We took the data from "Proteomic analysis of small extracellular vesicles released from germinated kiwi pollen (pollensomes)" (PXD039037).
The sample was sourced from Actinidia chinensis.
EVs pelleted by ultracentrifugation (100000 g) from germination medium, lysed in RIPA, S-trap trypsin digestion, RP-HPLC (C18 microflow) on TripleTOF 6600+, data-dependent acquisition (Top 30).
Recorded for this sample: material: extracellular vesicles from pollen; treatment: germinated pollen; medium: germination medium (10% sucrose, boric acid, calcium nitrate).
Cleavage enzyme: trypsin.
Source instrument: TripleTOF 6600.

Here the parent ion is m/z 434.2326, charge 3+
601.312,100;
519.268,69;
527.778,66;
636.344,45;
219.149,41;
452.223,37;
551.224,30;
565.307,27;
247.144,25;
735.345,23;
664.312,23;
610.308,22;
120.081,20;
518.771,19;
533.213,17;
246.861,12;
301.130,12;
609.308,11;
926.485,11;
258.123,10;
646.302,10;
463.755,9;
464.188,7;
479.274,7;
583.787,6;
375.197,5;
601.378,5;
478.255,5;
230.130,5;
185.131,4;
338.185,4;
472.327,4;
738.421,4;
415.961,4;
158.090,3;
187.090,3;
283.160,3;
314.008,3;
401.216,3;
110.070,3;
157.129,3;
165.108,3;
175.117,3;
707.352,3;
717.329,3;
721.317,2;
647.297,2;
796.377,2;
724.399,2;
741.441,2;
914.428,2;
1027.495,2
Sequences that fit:
1. VFQGMHEALIR (confidence 99%)
Formula: C58H93N17O15S | Calculated mass: 1299.6758 Da | Explained intensity: 53% | Bonds covered: 7 of 10 | From protein: Type I inositol polyphosphate 5-phosphatase (CEY00_Acc00370, A0A2R6S0H0) | Species: Actinidia chinensis | Measured neutral mass: 1299.676 Da | Stretches of unproven order: G4-M5, A8-I10
Matched peaks:
- immonium H, 110.070
- immonium F, 120.081
- y1-NH3, 158.090
- y1, 175.117
- int. AL, 185.131
- a2, 219.149
- b2, 247.144
- b3, 375.197
- y8++, 463.755
- y4, 472.327
- y9-H2O++, 518.771
- y9-NH3++, 519.268
- y9++, 527.778
- y10++, 601.312
- y5, 601.378
- y6, 738.421
- y8, 926.485